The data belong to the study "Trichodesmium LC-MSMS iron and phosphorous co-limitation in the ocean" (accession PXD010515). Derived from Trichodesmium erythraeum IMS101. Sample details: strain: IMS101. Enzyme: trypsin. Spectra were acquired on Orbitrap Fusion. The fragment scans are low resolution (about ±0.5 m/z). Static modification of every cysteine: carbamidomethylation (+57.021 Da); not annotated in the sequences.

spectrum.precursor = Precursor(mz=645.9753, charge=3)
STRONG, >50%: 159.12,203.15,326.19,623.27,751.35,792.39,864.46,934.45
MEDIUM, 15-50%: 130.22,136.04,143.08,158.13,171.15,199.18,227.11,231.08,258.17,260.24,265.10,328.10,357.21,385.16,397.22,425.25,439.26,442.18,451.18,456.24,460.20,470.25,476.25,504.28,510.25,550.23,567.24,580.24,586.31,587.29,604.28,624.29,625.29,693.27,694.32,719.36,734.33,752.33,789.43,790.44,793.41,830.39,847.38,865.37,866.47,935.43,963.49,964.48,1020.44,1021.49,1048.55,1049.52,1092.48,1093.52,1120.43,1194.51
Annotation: 260.24 [y2] | 476.25 [y4] | 604.28 [y5] | 719.36 [y6] | 847.38 [y7] | 934.45 [y8] | 1120.43 [y9] | 231.08 [b2] | 587.29 [b6] | 586.31 [y5-18] | 357.21 [b4-18] | 470.25 [b5-18] | 203.15 [a2] | 460.20 [a5] | 159.12 [Imm-W] | 935.43 [y8 M+1]
Call: MVSGIVDNWSQDQSEIK (99%)
PTMs: none
Chemical formula: C82H130N22O30S
Matched intensity: 27%
Source protein: MscS Mechanosensitive ion channel (Tery_4761, Q10VK9)
Taxon: Trichodesmium erythraeum
Neutral mass: 1934.904 Da